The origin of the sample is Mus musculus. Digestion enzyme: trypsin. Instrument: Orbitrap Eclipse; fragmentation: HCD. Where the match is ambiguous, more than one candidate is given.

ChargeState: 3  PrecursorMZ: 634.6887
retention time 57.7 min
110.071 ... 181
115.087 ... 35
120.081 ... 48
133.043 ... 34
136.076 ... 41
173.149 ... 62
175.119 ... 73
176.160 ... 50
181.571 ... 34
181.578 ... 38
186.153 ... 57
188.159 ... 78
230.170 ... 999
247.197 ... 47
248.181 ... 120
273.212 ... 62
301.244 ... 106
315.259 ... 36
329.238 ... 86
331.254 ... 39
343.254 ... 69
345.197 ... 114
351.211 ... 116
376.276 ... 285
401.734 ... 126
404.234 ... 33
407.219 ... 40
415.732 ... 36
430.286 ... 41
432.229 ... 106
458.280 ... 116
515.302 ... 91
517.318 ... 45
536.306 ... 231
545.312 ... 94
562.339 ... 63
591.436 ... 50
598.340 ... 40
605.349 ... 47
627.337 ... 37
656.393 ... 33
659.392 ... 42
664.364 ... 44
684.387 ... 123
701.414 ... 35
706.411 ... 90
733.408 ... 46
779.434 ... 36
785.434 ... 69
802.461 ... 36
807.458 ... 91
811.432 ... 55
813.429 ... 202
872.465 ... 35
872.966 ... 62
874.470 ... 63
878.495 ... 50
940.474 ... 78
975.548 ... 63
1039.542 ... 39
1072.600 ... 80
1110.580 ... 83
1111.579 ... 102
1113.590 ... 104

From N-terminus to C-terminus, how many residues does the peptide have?
13 residues in total.

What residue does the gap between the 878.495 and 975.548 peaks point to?
The peaks are 97.053 apart, matching proline (P) with residue mass 97.053.

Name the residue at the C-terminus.
Lysine, K.

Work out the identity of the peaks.
y1	376.276
y2	536.306
y4	706.411
y5	807.458
y5++	404.234
y6	878.495
y7	975.548
y8	1072.600
y12++	779.434
b1	345.197
b2	432.229
b3	545.312
b4	701.414
b4++	351.211
b5++	415.732
b10++	627.337
b4-NH3	684.387
b5-NH3	813.429
b5-NH3++	407.219
a3	517.318
imm(C(cam))	133.043
whole tag	230.170

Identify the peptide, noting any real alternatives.
(tmt)-DSLREPPATGLC(cam)K(tmt)
Est. probability: 0.99

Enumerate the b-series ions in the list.
b1, b2, b3, b4, b5 and b10.

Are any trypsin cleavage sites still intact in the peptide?
The enzyme failed to cut after R4, giving a count of 1.

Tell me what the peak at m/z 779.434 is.
m/z 779.434 is due to y12++, that is, the last 12 residues (SLREPPATGLCK), charge 2+.

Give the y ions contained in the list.
y1, y2, y4, y5, y6, y7, y8 and y12.